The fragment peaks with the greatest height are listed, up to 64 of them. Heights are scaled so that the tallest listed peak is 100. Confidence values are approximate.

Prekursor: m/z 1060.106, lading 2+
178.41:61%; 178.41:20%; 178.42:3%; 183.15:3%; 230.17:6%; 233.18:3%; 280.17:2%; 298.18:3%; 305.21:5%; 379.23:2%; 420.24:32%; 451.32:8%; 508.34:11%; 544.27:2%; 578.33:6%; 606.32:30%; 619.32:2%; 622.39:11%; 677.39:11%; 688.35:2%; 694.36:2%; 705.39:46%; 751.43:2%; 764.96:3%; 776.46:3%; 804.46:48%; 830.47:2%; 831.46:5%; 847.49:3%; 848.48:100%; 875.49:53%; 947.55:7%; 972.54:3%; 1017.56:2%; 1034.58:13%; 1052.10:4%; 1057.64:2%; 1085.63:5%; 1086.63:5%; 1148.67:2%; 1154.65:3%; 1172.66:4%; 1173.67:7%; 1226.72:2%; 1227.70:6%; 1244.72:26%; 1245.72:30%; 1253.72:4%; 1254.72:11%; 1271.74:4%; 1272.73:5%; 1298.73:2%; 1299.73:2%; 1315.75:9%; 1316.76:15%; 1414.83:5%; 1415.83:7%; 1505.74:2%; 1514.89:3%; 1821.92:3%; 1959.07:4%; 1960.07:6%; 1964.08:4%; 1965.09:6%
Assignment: [TMTpro]-DWVVAPISVPENGK[TMTpro], 0.99
Calculated mass: 2118.1970 Da | Matched intensity: 74% | Bonds covered: 13 of 13 | Protein's organism: Homo sapiens
Peak identities:
178.41:61% <none>; 178.41:20% <none>; 178.42:3% <none>; 183.15:3% <none>; 230.17:6% <none>; 233.18:3% <none>; 280.17:2% <int(PIS-H2O)>; 298.18:3% <int(PIS)>; 305.21:5% <intact tag>; 379.23:2% <none>; 420.24:32% <b1>; 451.32:8% <y1>; 508.34:11% <y2>; 544.27:2% <none>; 578.33:6% <a2>; 606.32:30% <b2>; 619.32:2% <none>; 622.39:11% <y3>; 677.39:11% <a3>; 688.35:2% <none>; 694.36:2% <none>; 705.39:46% <b3>; 751.43:2% <y4>; 764.96:3% <none>; 776.46:3% <a4>; 804.46:48% <b4>; 830.47:2% <y5-H2O>; 831.46:5% <y5-NH3>; 847.49:3% <none>; 848.48:100% <y5>; 875.49:53% <b5>; 947.55:7% <y6>; 972.54:3% <b6>; 1017.56:2% <y7-NH3>; 1034.58:13% <y7>; 1052.10:4% <none>; 1057.64:2% <a7>; 1085.63:5% <b7>; 1086.63:5% <b7 M+1>; 1148.67:2% <none>; 1154.65:3% <b8-H2O>; 1172.66:4% <b8>; 1173.67:7% <none>; 1226.72:2% <none>; 1227.70:6% <y9-NH3>; 1244.72:26% <y9>; 1245.72:30% <y9 M+1>; 1253.72:4% <b9-H2O>; 1254.72:11% <none>; 1271.74:4% <b9>; 1272.73:5% <b9 M+1>; 1298.73:2% <y10-NH3>; 1299.73:2% <y10-NH3 M+1>; 1315.75:9% <y10>; 1316.76:15% <none>; 1414.83:5% <y11>; 1415.83:7% <y11 M+1>; 1505.74:2% <none>; 1514.89:3% <none>; 1821.92:3% <none>; 1959.07:4% <none>; 1960.07:6% <none>; 1964.08:4% <none>; 1965.09:6% <none>

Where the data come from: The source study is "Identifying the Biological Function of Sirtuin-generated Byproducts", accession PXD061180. Material from Homo sapiens was analysed. Recorded for this sample: strain: HCT116; material: cell lysate; extract: soluble fraction after 48-58 °C heat gradient; multiplexed treatments: water control, O-acetyl-ADP-ribose, ADP-ribose, nicotinamide, NAD, AMP (1 mM each). Cleavage enzyme: trypsin. Instrument: Orbitrap Fusion Lumos (fragmentation by HCD).